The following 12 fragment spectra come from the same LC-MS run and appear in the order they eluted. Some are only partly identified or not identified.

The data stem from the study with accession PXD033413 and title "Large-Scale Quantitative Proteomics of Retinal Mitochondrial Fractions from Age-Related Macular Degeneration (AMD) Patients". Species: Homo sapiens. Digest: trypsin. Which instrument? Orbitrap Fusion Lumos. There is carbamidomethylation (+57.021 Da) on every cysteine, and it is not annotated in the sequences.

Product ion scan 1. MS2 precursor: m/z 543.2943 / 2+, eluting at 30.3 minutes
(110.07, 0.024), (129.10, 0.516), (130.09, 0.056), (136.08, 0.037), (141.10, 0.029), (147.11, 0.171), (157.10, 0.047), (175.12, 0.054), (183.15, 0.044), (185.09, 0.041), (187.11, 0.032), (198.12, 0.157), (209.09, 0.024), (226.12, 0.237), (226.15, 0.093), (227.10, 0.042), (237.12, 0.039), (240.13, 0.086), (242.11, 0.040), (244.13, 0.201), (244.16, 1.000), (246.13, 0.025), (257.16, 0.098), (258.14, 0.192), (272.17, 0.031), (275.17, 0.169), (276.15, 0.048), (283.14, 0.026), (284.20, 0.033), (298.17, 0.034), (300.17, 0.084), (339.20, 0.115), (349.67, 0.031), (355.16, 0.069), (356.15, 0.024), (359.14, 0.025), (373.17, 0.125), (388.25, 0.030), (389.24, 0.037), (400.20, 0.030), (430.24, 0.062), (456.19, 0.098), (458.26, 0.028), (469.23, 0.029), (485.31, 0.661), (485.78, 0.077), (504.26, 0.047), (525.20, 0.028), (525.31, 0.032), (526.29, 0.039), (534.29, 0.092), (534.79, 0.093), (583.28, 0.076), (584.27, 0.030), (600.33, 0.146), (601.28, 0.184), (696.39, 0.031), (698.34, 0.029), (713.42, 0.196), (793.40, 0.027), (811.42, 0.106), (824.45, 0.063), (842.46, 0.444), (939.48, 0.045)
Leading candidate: DKEGTPPLTK - favoured, 75%
Annotation: y1-H2O (129.10), y1-NH3 (130.09), y1 (147.11), b2-H2O (226.12), b2-NH3 (227.10), b2 (244.13), b3-H2O (355.16), b3-NH3 (356.15), b3 (373.17), y9++ (485.78), parent-H2O++ (534.29), parent-NH3++ (534.79), y7-NH3 (696.39), y7 (713.42), y8-H2O (824.45), y8 (842.46), b9 (939.48)

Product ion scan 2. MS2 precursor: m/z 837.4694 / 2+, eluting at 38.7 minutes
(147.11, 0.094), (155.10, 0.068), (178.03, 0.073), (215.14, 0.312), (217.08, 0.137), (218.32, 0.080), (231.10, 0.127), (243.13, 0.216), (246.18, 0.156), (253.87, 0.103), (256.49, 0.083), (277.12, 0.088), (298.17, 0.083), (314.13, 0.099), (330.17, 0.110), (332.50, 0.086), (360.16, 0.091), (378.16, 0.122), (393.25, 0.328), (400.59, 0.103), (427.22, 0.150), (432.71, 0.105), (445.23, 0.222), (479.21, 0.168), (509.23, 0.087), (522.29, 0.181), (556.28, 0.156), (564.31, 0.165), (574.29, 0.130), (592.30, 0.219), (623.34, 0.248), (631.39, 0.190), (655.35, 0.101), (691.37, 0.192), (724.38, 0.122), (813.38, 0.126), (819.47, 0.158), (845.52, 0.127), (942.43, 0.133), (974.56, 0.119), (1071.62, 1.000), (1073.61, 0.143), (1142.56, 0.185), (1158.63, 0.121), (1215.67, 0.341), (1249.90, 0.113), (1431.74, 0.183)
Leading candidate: none found
Seems to contain ions of: LESEGSPETLTNLRK [z=2] - y1 (147.11), b2 (243.13), b3 (330.17), y5 (631.39), y7 (845.52), y8 (974.56), y9 (1071.62), y11 (1215.67), y13 (1431.74)

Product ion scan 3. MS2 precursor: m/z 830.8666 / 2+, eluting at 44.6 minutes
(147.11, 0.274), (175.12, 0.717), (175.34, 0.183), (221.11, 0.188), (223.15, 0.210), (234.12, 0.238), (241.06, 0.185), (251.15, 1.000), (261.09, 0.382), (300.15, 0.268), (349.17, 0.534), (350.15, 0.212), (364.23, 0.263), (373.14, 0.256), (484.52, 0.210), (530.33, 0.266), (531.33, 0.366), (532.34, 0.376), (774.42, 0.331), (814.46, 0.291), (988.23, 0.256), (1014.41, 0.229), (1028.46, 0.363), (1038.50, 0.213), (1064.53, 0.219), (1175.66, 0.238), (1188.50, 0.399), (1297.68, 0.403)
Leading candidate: EMVICSEASSTYQR - favoured, 80%
Annotation: y1 (175.12), b2 (261.09), y9 (1028.46), y10 (1188.50)

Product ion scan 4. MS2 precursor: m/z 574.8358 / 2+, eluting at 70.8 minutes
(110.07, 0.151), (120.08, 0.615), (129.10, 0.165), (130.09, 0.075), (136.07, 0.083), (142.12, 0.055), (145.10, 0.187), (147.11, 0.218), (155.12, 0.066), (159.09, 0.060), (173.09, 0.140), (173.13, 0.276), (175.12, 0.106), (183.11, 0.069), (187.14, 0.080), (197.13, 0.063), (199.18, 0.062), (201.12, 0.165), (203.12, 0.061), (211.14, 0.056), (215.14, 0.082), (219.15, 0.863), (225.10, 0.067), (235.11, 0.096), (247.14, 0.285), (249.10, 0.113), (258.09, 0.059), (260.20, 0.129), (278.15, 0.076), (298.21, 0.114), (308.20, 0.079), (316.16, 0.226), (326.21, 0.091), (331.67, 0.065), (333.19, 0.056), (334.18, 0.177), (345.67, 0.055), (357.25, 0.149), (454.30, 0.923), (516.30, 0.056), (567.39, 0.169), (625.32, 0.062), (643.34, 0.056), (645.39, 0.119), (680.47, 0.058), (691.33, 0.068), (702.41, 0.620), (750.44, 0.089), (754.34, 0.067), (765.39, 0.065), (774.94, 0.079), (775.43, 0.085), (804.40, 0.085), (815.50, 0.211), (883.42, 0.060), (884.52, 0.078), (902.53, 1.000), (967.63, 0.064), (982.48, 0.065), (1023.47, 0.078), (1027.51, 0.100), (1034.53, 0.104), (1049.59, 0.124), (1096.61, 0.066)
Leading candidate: VFSNINIITK - uncertain, 60%; VFSINNIITK - outside chance, 5%
The order of two neighbouring residues is in doubt.
Annotation, assuming the first: immonium F (120.08), y1-H2O (129.10), y1-NH3 (130.09), y1 (147.11), a2 (219.15), b2 (247.14), b3-H2O (316.16), b3 (334.18), int(INII) (454.30), y9-H2O++ (516.30), y7 (815.50), y8-H2O (884.52), y8 (902.53), y9 (1049.59)

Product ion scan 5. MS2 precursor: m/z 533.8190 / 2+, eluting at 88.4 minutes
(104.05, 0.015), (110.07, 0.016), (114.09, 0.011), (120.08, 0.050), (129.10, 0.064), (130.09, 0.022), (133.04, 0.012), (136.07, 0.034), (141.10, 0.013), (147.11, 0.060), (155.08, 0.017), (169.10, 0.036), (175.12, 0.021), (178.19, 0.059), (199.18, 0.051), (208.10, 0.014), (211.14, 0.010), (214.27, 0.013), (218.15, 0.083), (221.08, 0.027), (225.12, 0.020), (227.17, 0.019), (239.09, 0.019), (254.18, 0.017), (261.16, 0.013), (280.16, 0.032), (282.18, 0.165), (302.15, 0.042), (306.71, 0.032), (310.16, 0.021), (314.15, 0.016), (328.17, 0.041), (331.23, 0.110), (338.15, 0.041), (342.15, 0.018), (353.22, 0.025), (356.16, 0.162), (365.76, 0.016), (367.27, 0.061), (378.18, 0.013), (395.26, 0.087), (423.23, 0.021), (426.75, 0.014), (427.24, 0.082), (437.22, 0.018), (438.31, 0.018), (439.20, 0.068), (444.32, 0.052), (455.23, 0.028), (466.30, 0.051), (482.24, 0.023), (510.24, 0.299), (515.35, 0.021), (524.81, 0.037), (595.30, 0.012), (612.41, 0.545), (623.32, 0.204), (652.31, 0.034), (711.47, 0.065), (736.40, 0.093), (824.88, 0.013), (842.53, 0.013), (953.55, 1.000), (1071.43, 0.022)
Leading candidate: no peptide assigned

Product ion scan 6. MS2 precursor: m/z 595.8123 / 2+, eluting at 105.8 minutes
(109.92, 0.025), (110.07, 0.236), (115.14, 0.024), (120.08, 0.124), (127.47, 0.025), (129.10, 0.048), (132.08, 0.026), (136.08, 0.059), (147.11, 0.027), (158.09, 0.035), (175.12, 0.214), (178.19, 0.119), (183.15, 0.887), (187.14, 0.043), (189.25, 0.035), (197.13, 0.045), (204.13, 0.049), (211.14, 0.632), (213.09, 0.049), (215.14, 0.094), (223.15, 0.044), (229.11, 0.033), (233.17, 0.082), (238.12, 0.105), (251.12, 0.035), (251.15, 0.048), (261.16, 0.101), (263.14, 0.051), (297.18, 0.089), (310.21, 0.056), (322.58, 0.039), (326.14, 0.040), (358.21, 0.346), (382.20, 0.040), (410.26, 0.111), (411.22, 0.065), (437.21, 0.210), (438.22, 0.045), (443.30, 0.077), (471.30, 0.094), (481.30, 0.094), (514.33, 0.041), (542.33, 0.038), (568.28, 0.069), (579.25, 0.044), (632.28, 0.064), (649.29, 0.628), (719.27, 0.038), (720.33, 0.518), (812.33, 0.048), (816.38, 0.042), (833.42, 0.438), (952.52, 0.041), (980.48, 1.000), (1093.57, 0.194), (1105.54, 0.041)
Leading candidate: no peptide assigned

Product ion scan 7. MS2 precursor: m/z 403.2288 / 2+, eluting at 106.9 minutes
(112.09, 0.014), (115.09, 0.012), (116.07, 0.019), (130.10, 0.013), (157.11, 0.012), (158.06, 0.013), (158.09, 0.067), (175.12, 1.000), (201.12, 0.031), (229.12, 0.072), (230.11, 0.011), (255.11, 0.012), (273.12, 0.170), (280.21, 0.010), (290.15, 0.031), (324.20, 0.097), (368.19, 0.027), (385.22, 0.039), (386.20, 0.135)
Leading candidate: not identified

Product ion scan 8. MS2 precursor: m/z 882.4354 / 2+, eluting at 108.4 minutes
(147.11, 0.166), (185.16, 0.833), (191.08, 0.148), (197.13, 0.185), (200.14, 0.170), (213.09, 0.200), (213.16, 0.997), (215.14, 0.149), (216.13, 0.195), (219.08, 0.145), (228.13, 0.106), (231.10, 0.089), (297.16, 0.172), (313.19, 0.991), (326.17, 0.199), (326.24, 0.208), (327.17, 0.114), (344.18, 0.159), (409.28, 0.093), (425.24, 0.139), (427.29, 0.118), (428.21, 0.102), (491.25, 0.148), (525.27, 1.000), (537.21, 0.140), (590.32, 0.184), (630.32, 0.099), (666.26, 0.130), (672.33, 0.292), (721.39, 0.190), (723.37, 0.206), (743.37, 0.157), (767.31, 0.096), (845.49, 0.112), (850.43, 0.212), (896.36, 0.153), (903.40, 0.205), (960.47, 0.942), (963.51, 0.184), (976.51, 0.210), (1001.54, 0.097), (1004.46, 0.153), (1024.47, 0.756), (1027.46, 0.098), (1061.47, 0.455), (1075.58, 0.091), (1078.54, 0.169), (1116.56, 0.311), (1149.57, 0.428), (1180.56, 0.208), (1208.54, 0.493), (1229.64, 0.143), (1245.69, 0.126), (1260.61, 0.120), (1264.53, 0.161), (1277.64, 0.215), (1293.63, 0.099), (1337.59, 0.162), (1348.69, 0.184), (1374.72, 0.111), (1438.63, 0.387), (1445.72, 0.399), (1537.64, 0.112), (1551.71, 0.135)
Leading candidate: unknown
Seems to contain ions of: SMTPAQADLEFLENAK [z=2] - y1 (147.11), b2 (219.08), y6 (721.39), y7 (850.43), y9 (1078.54), y10 (1149.57), y11 (1277.64), y13 (1445.72)

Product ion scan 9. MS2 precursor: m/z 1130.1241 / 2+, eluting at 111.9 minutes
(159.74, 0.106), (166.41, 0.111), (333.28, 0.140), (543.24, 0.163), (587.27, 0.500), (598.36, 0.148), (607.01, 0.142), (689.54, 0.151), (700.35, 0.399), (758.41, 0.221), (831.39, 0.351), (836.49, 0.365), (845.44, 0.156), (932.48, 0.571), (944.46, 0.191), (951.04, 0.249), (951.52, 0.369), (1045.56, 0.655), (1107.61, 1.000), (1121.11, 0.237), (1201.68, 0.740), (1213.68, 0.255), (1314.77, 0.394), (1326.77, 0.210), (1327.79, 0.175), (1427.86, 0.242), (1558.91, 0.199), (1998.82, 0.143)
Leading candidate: none found

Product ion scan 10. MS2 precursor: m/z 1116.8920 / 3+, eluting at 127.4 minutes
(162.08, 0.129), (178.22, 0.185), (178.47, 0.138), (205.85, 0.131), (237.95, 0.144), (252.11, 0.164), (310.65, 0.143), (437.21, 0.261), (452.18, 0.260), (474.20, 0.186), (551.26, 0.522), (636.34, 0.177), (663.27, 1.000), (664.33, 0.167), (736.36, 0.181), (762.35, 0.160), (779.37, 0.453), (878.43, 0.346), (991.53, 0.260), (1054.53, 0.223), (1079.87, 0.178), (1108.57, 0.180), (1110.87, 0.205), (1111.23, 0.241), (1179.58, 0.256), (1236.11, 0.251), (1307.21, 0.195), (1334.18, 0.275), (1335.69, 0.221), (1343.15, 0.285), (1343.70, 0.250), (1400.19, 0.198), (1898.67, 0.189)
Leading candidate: no confident match

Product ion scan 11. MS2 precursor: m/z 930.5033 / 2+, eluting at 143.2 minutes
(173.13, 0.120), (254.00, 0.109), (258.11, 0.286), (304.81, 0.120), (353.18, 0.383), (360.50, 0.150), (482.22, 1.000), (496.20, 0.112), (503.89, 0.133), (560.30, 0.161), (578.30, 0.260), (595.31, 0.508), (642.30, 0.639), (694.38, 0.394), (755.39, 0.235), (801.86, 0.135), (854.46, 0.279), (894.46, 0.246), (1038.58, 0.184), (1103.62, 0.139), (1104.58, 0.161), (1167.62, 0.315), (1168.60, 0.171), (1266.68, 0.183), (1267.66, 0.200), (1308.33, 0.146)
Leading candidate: not identified

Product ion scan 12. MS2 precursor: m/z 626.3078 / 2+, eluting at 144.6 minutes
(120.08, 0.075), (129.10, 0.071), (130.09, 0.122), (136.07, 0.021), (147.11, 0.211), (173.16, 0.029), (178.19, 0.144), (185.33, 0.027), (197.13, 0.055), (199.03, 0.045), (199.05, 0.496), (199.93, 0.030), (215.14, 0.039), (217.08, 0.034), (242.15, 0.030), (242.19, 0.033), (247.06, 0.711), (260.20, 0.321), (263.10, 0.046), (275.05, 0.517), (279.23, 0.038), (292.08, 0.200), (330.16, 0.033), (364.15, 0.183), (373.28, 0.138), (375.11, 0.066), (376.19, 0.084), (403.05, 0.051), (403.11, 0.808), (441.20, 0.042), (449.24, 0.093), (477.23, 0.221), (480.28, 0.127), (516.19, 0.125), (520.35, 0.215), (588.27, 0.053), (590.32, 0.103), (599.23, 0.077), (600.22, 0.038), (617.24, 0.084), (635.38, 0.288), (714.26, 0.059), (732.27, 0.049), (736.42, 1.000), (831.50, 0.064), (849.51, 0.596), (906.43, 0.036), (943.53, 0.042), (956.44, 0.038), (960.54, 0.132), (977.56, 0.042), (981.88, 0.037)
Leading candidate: no peptide assigned